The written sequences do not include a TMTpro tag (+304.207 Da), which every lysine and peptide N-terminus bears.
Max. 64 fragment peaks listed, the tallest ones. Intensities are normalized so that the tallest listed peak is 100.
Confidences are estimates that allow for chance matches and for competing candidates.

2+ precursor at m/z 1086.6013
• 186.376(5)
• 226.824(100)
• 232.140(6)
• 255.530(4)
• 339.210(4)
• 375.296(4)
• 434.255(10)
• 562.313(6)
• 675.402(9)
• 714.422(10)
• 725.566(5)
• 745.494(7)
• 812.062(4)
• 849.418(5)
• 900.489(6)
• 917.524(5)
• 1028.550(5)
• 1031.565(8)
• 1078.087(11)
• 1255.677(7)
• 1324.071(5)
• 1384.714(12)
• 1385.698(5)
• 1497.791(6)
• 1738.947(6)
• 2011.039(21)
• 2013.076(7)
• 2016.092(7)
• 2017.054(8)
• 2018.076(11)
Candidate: EQLIENIQGEGINVVGR [firm, 99%]
Modified residues: only the fixed ones; Theoretical neutral mass: 2171.1871 Da; Precursor mass error: +0.4 ppm; Bonds covered: 10 of 16; Protein: DNA-binding response regulator PhoB (phoB, Q6MP48); Organism: Bdellovibrio bacteriovorus
Ion assignments: 232.140 -> y2, 714.422 -> y7, 900.489 -> y9, 1028.550 -> y10, 1255.677 -> y12, 1384.714 -> y13, 1497.791 -> y14, 1738.947 -> y16, 434.255 -> b1, 562.313 -> b2, 675.402 -> b3, 917.524 -> b5, 1031.565 -> b6, 1078.087 -> prec-NH3²⁺

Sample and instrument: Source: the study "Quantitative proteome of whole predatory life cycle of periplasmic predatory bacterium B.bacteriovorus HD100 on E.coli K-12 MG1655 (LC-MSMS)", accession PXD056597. Sample from Bdellovibrio bacteriovorus HD100. Sample details: strain: HD100 and K-12 MG1655; material: cell pellet; genotype: wild type; medium: Ca/HEPES buffer. Peptides were produced with trypsin as the protease. These spectra were measured on Orbitrap Fusion Lumos.